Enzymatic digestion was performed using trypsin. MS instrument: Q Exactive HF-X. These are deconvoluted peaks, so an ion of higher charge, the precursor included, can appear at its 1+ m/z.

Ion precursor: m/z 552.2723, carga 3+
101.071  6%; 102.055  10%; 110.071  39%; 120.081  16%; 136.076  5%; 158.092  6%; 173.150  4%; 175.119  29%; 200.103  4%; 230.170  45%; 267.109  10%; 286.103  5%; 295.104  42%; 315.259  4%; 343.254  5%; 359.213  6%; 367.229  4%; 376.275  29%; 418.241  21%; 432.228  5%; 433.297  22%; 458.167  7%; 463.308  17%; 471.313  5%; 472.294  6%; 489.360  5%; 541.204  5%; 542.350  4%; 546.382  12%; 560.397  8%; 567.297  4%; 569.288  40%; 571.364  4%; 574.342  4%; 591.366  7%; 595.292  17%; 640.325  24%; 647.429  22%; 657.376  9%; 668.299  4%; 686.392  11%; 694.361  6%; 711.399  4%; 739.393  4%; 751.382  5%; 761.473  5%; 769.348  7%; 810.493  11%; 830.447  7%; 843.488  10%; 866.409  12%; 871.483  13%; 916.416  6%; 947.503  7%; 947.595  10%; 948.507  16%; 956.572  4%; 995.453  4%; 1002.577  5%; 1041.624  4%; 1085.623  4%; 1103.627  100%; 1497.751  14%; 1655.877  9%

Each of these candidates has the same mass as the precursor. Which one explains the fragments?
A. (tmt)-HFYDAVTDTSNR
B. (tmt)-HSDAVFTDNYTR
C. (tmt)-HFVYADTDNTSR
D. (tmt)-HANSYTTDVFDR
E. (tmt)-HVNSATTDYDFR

Choice B, (tmt)-HSDAVFTDNYTR. For the b and y ions, the match counts are 2 for A, 8 for B, 2 for C, 2 for D and 2 for E.

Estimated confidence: confident
Fragment matches:
mz,ion
230.170,intact tag
569.288,b3
110.071,immonium H
175.119,y1
640.325,b4
120.081,immonium F
769.348,y6
916.416,y7
158.092,y1-NH3
136.076,immonium Y
367.229,b1
711.399,a5
739.393,b5
668.299,y5